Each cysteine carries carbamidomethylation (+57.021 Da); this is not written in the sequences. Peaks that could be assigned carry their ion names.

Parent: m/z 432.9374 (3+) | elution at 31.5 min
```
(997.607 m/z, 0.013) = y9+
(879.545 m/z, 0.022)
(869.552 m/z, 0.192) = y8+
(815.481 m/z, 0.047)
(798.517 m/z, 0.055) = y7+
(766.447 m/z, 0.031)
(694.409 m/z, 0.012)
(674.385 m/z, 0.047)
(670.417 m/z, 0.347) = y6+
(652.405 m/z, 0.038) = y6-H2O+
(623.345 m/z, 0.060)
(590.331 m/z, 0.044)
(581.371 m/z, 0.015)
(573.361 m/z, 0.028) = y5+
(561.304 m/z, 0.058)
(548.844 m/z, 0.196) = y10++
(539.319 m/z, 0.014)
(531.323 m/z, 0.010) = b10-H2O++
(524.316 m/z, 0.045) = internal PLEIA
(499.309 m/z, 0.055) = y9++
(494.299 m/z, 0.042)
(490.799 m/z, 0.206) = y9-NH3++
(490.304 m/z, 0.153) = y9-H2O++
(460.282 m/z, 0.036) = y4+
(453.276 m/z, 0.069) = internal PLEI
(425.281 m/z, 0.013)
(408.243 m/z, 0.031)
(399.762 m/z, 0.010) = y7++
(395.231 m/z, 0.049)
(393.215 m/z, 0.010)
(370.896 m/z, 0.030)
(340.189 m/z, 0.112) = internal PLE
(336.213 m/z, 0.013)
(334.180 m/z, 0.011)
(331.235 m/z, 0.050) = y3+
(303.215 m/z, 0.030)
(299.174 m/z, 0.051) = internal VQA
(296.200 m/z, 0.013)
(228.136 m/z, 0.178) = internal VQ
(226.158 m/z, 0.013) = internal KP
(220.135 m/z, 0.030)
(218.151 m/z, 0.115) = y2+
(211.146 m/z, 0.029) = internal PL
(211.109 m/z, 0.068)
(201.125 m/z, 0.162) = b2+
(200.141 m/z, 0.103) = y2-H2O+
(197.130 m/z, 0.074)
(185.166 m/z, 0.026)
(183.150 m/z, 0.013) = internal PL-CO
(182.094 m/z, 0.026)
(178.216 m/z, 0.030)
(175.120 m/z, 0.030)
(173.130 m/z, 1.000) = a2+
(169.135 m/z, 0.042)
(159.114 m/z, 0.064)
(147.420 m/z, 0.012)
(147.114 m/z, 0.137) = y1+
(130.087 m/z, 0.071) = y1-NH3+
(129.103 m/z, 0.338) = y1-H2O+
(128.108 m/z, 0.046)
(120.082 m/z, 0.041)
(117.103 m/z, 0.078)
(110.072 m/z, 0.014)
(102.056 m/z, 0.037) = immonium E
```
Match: SIVQAKPLEIAK, very strong, 99%
Modifications: none | Monoisotopic mass: 1295.7813 Da | Share of listed intensity explained: 77% | Cleavages seen: 10 of 11 | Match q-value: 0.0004 | Measured neutral mass: 1295.790 Da

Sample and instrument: Sample details: run type: standard; material: synthetic tryptic peptide pool. Precursors were fragmented using HCD; instrument: Orbitrap Fusion ETD. The sample consists of synthetic peptides.